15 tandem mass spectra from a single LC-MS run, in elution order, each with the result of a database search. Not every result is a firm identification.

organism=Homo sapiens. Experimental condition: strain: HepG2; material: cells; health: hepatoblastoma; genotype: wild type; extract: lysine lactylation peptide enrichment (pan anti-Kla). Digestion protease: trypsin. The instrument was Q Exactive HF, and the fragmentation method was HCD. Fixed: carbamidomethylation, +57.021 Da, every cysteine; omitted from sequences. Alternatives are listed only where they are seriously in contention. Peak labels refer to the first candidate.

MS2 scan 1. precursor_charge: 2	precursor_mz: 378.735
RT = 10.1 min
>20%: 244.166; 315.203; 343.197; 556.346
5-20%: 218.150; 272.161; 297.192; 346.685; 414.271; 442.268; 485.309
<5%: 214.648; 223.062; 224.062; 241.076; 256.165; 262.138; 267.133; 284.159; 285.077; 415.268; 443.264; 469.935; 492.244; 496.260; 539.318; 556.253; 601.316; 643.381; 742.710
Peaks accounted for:
218.15: y2 +AK
315.20: y3 +P
414.27: y4 +V
485.31: y5 +A
556.35: y6 +A
272.16: b2 +K(+72.02)A
343.20: b3 +A
442.27: b4 +V
539.32: b5 +P
297.19: y3-H2O
244.17: a2
Proposed peptide: K(+72.02)AAVPAK
Conf.: more likely than not, 75%
Also possible: none close

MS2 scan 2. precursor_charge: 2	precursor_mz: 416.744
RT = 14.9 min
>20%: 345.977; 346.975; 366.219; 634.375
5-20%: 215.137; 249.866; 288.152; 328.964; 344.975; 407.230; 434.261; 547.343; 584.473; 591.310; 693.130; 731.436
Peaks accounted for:
434.26: y3 +SK(+72.02)K
547.34: y4 +I
634.38: y5 +S
731.44: y6 +P
366.22: y6²⁺
Proposed peptide: TPSISK(+72.02)K
Conf.: more likely than not, 80%
Also possible: TPSISKK(+72.02) [less likely, 10%]

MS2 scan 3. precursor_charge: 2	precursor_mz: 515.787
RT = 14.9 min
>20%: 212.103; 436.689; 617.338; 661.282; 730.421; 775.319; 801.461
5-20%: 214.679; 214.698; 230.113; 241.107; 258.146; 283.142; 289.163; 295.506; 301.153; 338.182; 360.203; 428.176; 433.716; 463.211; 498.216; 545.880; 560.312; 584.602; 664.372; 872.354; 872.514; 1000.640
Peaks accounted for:
289.16: y2 +NR
360.20: y3 +A
560.31: y4 +K(+72.02)
617.34: y5 +G
730.42: y6 +L
801.46: y7 +A
230.11: b3 +GTA
301.15: b4 +A
212.10: b3-H2O
283.14: b4-H2O
258.15: internal GK(+72.02)
Proposed peptide: GTAALGK(+72.02)ANR
Conf.: highly likely, 90%
Also possible: none close

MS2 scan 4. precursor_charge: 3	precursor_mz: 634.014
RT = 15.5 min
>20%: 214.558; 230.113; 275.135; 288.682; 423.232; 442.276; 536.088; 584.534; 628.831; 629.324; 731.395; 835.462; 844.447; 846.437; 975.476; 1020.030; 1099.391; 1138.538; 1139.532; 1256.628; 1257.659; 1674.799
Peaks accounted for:
442.28: y4
844.45: y7 +HHQ
1256.63: y10 +PK(+72.02)D
628.83: y10²⁺
835.46: y14²⁺
230.11: b2 +TQ
Proposed peptide: TQATLKPK(+72.02)DHHQPLGR selected as M+1
Conf.: about even, 40%
Also possible: none close

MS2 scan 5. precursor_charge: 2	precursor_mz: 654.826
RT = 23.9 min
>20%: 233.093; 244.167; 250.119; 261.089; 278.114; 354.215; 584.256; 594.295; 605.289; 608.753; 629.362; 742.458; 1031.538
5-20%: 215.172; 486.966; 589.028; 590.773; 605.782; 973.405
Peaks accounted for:
244.17: y2 +PK
629.36: y5 +GK(+72.02)Q
1031.54: y9
278.11: b2 +NY
354.22: y3-H2O
261.09: b2-NH3
250.12: a2
Proposed peptide: NYSSDLGK(+72.02)QPK
Conf.: about even, 40%
Also possible: none close

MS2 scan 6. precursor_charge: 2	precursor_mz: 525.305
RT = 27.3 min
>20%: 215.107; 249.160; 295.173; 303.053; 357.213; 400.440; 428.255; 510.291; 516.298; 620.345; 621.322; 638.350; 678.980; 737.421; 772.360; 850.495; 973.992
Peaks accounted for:
510.29: y3 +K(+72.02)YK
638.35: y4 +Q
737.42: y5 +V
850.50: y6 +I
621.32: y4-NH3
295.17: b3-H2O
516.30: prec-H2O²⁺
Proposed peptide: QAIVQK(+72.02)YK
Conf.: about even, 60%
Also possible: QAIVQKYK(+72.02) [less likely, 15%]

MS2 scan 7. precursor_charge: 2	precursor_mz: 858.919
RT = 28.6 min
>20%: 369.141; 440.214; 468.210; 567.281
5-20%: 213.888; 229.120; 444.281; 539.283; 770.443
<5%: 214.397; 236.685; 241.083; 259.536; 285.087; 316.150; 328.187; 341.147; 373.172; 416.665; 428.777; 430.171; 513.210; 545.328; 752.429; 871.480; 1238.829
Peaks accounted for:
444.28: y3 +PK(+72.02)K
545.33: y4 +T
770.44: y7 +PGA
871.48: y8 +T
430.17: b3 +WDQ
752.43: y7-H2O
513.21: b4-H2O
Proposed peptide: WDQTADQTPGATPK(+72.02)K selected as M+1
Conf.: less likely, 35%
Also possible: none close

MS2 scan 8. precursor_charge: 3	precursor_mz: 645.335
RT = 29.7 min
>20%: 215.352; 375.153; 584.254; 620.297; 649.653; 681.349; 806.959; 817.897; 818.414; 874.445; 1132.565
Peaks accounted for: nothing assigned
Proposed peptide: unknown

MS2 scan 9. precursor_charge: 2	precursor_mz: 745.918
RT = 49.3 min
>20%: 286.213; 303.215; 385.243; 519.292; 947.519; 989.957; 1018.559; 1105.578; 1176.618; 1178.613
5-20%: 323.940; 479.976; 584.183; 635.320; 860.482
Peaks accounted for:
303.22: y2 +KR
519.29: y4 +TD
860.48: y7 +LLD
947.52: y8 +S
1018.56: y9 +A
1105.58: y10 +S
1176.62: y11 +A
385.24: b3 +K(+72.02)LA
286.21: a2
Proposed peptide: K(+72.02)LASASLLDTDKR selected as M+1
Conf.: highly likely, 90%
Also possible: none close

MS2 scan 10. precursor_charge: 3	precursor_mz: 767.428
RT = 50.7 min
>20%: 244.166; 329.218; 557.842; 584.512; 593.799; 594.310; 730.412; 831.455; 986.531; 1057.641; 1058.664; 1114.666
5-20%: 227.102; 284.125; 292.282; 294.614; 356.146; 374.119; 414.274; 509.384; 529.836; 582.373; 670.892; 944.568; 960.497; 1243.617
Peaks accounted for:
244.17: y2 +PK
414.27: y4 +GL
730.41: y8
831.46: y9 +T
960.50: y10 +E
593.80: y12²⁺ +PE
1243.62: y13 +G
986.53: y20²⁺
329.22: b2 +KK(+72.02)
582.37: b4 +PR
944.57: b8
1057.64: b9 +L
1114.67: b10 +G
557.84: b10²⁺
670.89: b12²⁺ +PE
227.10: internal PE
284.13: internal GPE
356.15: internal PEE
Proposed peptide: KK(+72.02)PRPPPALGPEETSASAGLPK
Conf.: less likely, 35%
Also possible: K(+72.02)KPRPPPALGPEETSASAGLPK [less likely, 5%]

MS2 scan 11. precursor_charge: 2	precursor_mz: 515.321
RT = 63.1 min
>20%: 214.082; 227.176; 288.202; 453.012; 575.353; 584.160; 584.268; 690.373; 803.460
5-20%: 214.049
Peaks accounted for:
575.35: y4
690.37: y5 +D
803.46: y6 +L
227.18: b2 +IL
Proposed peptide: ILLDVK(+72.02)TR
Conf.: about even, 40%
Also possible: none close

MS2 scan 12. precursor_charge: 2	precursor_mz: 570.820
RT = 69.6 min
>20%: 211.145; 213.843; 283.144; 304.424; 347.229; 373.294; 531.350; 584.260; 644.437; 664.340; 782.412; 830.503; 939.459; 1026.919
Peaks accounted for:
347.23: y2 +K(+72.02)K
531.35: y4 +AL
644.44: y5 +L
830.50: y7 +GE
283.14: a2
Proposed peptide: FYGELALK(+72.02)K
Conf.: more likely than not, 75%
Also possible: FYGELALKK(+72.02) [less likely, 15%]

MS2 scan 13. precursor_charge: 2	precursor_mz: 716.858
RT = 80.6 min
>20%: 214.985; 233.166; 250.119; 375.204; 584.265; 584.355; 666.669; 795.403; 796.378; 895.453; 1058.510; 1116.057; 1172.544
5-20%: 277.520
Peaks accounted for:
796.38: y5
895.45: y6 +V
1058.51: y7 +Y
1172.54: y8 +N
375.20: b3 +FIN
233.17: a2
Proposed peptide: FINYVK(+72.02)NCFR
Conf.: about even, 40%
Also possible: none close

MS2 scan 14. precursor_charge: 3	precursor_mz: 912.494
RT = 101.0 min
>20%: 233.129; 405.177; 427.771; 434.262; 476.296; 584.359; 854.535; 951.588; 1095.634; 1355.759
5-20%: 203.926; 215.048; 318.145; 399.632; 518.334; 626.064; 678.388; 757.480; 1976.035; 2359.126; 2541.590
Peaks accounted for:
434.26: y3 +SK(+72.02)K
757.48: y6 +PLI
854.54: y7 +P
427.77: y7²⁺
951.59: y8 +P
476.30: y8²⁺
1095.63: y10 +GS
1355.76: y12 +PY
678.39: y12²⁺
318.15: internal PYG
405.18: internal PYGS
518.33: internal PPPLI
Proposed peptide: LLSQVSGASLSSSYPYGSPPPLISK(+72.02)K
Conf.: less likely, 35%
Also possible: LLSQVSGASLSSSYPYGSPPPLISKK(+72.02) [less likely, 5%]

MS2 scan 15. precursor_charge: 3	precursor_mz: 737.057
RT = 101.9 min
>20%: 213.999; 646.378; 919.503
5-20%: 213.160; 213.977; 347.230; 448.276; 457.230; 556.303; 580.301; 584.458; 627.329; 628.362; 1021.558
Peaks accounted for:
347.23: y2 +K(+72.02)K
448.28: y3 +T
646.38: y5 +PT
919.50: y8 +SSV
213.16: b2 +VI
457.23: b4 +ED
556.30: b5 +V
627.33: b6 +A
628.36: y5-H2O
Proposed peptide: VIEDVAFACALTSSVPTTK(+72.02)K
Conf.: about even, 40%
Also possible: none close